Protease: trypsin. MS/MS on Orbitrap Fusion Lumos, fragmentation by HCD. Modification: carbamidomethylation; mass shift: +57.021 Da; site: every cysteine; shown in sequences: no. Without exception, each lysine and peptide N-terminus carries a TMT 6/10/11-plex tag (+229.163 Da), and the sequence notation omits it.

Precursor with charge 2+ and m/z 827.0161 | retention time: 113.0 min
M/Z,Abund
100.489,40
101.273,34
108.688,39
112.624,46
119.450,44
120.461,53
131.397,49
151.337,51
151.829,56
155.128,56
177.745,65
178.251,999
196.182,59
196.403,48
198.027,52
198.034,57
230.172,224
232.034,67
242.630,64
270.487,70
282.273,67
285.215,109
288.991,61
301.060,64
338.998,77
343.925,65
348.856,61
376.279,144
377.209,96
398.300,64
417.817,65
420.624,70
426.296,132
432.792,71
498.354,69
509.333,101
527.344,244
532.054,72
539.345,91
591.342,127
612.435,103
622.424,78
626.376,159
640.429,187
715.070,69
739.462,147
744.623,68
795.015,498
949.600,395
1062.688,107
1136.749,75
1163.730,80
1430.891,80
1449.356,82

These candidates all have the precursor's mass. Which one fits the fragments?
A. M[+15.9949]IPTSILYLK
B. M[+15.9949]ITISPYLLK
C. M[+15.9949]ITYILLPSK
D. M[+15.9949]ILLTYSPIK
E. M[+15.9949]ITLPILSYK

E, namely M[+15.9949]ITLPILSYK.

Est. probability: 99%
Fragment matches:
230.172 cleaved tag
376.279 y1
377.209 b1
426.296 b2-CH4SO
527.344 b3-CH4SO
539.345 y2
591.342 b3
626.376 y3
640.429 b4-CH4SO
739.462 y4
795.015 prec-CH4SO(2+)
949.600 y6
1062.688 y7
1163.730 y8